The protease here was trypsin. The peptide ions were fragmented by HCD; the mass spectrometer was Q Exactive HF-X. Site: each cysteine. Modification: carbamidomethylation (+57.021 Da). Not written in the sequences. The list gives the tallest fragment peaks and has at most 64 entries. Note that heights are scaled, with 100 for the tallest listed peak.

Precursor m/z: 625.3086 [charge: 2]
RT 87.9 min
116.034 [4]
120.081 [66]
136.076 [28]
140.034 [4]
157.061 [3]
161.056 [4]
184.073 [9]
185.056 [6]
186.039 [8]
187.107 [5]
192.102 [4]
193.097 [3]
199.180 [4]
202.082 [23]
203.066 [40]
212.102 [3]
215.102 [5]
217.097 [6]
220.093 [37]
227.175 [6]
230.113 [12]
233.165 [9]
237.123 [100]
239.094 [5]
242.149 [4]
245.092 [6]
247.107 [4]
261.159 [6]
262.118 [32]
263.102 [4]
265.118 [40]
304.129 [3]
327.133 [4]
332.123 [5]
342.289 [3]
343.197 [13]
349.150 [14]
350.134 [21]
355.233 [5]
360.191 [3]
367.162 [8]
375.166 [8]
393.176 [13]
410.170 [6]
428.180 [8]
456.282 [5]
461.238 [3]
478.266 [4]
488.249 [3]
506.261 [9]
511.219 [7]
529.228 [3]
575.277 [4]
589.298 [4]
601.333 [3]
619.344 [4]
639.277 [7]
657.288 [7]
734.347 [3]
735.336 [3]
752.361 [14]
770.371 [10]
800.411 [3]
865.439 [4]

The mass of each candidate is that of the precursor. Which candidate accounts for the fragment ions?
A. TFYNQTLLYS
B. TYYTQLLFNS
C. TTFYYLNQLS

B
Count of matched b and y ions: 0 for A, 7 for B and 1 for C.

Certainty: 0.99
Peaks accounted for: 220.093 y2 | 367.162 y3 | 265.118 b2 | 428.180 b3 | 529.228 b4 | 657.288 b5 | 770.371 b6 | 202.082 y2-H2O | 203.066 y2-NH3 | 349.150 y3-H2O | 350.134 y3-NH3 | 247.107 b2-H2O | 410.170 b3-H2O | 511.219 b4-H2O | 639.277 b5-H2O | 752.361 b6-H2O | 865.439 b7-H2O | 237.123 a2 | 199.180 internal LL-CO | 212.102 internal TQ-H2O | 227.175 internal LL | 230.113 internal TQ | 233.165 internal LF-CO | 242.149 internal QL | 261.159 internal LF | 262.118 internal FN | 327.133 internal YY | 343.197 internal TQL | 355.233 internal QLL | 375.166 internal YTQ-H2O | 393.176 internal YTQ | 456.282 internal TQLL | 506.261 internal YTQL | 120.081 imm F | 136.076 imm Y